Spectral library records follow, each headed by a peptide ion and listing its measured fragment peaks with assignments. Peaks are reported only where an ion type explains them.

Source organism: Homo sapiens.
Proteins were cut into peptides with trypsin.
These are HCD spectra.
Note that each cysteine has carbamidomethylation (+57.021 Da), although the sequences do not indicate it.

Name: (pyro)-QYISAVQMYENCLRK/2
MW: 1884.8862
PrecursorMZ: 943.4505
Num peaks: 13
388.19 20 b3
457.21 60 b4-H2O
528.24 90 b5-H2O
546.26 26 b5
670.82 17 y10^2+
690.36 18 y5
749.85 17 y12^2+
819.42 19 y6
982.49 45 y7
1096.49 19 y8-NH3
1113.51 50 y8
1241.57 100 y9
1340.64 51 y10
Estimated confidence: very high, 99%

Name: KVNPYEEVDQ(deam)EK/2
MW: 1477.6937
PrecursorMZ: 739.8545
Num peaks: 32
129.10 86 y1-H2O
130.09 10 y1-NH3
147.11 17 y1
210.16 14 b2-H2O
211.14 6 b2-NH3
228.17 13 b2
258.15 18 y2-H2O
276.16 23 y2
324.20 17 b3-H2O
325.19 31 b3-NH3
342.21 29 b3
387.19 16 y3-H2O
390.17 8 internal-PYE
405.20 15 y3
519.21 11 internal-PYEE
520.22 19 y4
569.25 16 y9^2+
618.28 6 internal-PYEEV
619.29 13 y5
626.27 14 y10^2+
733.31 14 internal-PYEEVD
748.34 22 y6
860.41 8 b7
877.38 20 y7
959.48 6 b8
1040.44 15 y8
1074.51 18 b9
1137.50 100 y9
1203.56 11 b10
1251.54 57 y10
1332.59 10 b11
1350.61 26 y11
Estimated confidence: very high, 99%